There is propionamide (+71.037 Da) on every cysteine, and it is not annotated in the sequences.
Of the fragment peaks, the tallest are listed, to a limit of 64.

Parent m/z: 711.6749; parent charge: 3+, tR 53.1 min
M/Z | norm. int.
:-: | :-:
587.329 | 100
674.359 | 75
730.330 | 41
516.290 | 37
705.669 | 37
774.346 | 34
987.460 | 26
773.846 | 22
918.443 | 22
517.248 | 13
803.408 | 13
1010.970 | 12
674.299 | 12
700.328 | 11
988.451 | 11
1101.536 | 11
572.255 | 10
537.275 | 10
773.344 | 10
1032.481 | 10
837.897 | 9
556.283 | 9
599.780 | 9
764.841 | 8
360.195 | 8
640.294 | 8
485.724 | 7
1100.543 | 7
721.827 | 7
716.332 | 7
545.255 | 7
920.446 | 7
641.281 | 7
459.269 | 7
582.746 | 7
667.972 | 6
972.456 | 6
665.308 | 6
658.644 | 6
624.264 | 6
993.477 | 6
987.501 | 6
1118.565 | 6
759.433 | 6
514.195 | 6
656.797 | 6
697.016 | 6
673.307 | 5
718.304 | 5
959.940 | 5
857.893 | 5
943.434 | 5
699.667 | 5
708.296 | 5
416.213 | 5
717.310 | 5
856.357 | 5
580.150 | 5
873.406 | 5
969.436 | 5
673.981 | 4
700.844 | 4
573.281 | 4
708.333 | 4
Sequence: LTGFHETSNIN[Ammonia-loss]DFSAGVANR - 0.70; or something else - 0.30
Precursor neutral mass: 2132.003 Da
Assigned peaks:
m/z 587.329: y6
m/z 674.359: y7
m/z 730.330: b13++
m/z 516.290: y5
m/z 705.669: prec-H2O+++
m/z 774.346: b14++ 13C
m/z 987.460: b9
m/z 773.846: b14++
m/z 918.443: y9-H2O
m/z 517.248: y10++
m/z 803.408: y8-H2O
m/z 556.283: b5
m/z 764.841: b14-H2O++
m/z 360.195: y3
m/z 640.294: y18+++
m/z 485.724: b9-NH3++
m/z 1100.543: b10
m/z 721.827: b13-NH3++
m/z 716.332: y14-NH3++
m/z 459.269: y4
m/z 665.308: y13-H2O++
m/z 656.797: b12++
m/z 959.940: y18++
m/z 857.893: y16++
m/z 416.213: internal-TSNI
m/z 873.406: b8
m/z 969.436: b9-H2O
m/z 673.981: y19+++

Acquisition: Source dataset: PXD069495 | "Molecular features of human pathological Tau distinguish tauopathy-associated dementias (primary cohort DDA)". Sample origin: Homo sapiens. Conditions of this sample: material: cerebral cortex; clinical group: chronic traumatic encephalopathy; extract: sarkosyl-insoluble fraction. Peptides were generated by digestion with trypsin. Note that the instrument was timsTOF Pro.